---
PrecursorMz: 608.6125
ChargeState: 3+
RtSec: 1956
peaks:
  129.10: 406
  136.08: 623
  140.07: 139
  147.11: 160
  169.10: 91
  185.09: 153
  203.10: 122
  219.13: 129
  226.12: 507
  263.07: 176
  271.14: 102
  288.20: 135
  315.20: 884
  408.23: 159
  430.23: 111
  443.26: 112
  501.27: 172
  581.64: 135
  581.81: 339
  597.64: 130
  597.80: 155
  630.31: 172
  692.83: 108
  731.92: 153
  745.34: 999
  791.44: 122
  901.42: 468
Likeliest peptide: ETGK(+114.04)YTEGVDEADPAK [fairly high]
PTMs: a diglycine remnant of ubiquitin on K4; Chemical formula: C76H118N20O32; Precursor error: -3.5 ppm; Bond coverage: 7 of 15; Organism: Mus musculus; Neutral mass: 1822.816 Da; Order not fixed by the main ion series: E1-E7, G8-V9, P14-A15
Labelled peaks:
129.10,y1-18
136.08,imm Y
147.11,y1
169.10,int PA
203.10,a2
315.20,y3
430.23,y4
501.27,y5
630.31,y6
745.34,y7
901.42,y9

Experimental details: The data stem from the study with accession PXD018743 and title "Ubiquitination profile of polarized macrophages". Sample from Mus musculus. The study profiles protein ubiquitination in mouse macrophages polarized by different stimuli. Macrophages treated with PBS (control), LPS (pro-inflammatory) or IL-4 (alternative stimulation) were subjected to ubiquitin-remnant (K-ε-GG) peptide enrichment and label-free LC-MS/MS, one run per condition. The peptides come from proteins digested with trypsin. Instrument used: Q Exactive. Fragmentation used: HCD.